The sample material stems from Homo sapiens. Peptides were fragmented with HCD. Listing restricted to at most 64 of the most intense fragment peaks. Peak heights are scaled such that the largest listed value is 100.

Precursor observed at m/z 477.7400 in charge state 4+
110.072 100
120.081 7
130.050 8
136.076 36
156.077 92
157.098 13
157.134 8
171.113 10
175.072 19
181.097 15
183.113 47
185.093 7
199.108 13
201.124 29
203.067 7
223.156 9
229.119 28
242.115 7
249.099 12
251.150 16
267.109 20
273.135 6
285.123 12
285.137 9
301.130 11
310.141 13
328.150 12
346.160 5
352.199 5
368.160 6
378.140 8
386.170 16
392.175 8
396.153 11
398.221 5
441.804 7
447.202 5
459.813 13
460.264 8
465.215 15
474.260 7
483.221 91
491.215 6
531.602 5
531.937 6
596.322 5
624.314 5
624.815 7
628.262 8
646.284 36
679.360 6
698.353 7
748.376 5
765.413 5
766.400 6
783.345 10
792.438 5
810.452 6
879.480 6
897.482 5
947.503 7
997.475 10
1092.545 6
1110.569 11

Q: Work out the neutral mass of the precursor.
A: The m/z less the proton mass (1.00728), all multiplied by 4, is 1906.931 Da.

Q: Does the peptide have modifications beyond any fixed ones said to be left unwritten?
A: No modifications to list.

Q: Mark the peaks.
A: {"110.072": "Imm-H", "120.081": "Imm-F", "136.076": "Imm-Y", "156.077": "y1", "157.098": "int SP-CO", "171.113": "int PT-CO", "175.072": "int DS-CO", "181.097": "int PT-H2O", "185.093": "int SP", "199.108": "int PT", "201.124": "a2", "203.067": "int DS", "223.156": "int HL-CO", "229.119": "b2", "242.115": "y4^2", "251.150": "int HL", "267.109": "y2-H2O", "273.135": "int HY-CO", "285.123": "y2", "285.137": "int FH", "301.130": "int HY", "310.141": "int PTE-H2O", "328.150": "int PTE", "352.199": "int HLT", "368.160": "y3-H2O", "386.170": "y3", "392.175": "y6^2", "398.221": "int FHL", "465.215": "y4-H2O", "483.221": "y4", "491.215": "int YPTE", "531.602": "y13^3", "531.937": "y13^3 iso1", "596.322": "int PTFHL", "624.314": "y10^2", "624.815": "y10^2 iso1", "646.284": "y5", "748.376": "y12^2", "783.345": "y6", "997.475": "y8", "1092.545": "y9-H2O", "1110.569": "y9"}

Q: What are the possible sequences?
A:
1. LDSPTFHLTLHYPTEH (99%)

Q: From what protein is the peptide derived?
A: Basal cell adhesion molecule (BCAM, P50895), residues 251 to 266.

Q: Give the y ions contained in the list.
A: y1, y2, y3, y4, y5, y6, y8, y9, y10, y12 and y13.